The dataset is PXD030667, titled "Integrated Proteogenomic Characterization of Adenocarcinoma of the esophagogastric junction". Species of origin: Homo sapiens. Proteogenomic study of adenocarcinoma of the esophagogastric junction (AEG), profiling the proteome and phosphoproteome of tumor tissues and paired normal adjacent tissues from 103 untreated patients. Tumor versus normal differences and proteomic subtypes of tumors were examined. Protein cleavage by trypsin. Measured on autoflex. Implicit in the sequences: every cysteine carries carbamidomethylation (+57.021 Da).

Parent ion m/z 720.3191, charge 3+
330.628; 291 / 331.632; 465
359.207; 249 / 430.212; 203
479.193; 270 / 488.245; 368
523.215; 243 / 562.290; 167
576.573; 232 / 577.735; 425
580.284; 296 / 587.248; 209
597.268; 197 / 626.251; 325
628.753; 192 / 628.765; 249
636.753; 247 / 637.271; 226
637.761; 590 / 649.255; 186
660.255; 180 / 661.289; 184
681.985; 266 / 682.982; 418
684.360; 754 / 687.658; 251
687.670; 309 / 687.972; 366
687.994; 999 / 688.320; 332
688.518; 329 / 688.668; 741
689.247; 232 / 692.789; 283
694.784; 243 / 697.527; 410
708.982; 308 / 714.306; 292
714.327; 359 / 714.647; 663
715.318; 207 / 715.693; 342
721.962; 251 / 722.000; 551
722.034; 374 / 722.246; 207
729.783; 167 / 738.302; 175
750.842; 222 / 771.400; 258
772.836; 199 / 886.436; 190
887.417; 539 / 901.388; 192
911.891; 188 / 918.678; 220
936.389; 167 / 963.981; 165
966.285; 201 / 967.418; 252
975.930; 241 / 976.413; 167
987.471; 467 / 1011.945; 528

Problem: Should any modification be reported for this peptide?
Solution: Yes, it has phosphorylation on S5.

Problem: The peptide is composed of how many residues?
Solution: Peptide length = 19 residues.

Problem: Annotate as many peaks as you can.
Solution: 684.36 is y6 | 714.65 is precursor-NH3+++ | 987.47 is y9 | 577.74 is b10-H2O++ | 488.25 is y4 | 714.33 is precursor-H2O+++ | 330.63 is b5++ | 479.19 is b8++ | 771.40 is y7 | 967.42 is y17-NH3++ | 687.66 is precursor-H3PO4+++ | 359.21 is y3 | 694.78 is b12++ | 975.93 is y17++ | 637.27 is b11++ | 430.21 is b8-H3PO4++ | 628.75 is b11-NH3++ | 886.44 is y8 | 911.89 is y16++ | 660.26 is b5 | 738.30 is b13++ | 562.29 is b5-H3PO4 | 729.78 is b13-NH3++

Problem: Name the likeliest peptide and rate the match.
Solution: HAQRS[Phospho]PEASQTDSPVESPR
ID confidence: 98%

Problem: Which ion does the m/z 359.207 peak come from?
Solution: That peak, m/z 359.207, is y3: the last 3 residues (SPR), charge 1+.

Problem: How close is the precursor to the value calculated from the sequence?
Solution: Computed m/z 720.3220, giving -4.0 ppm error.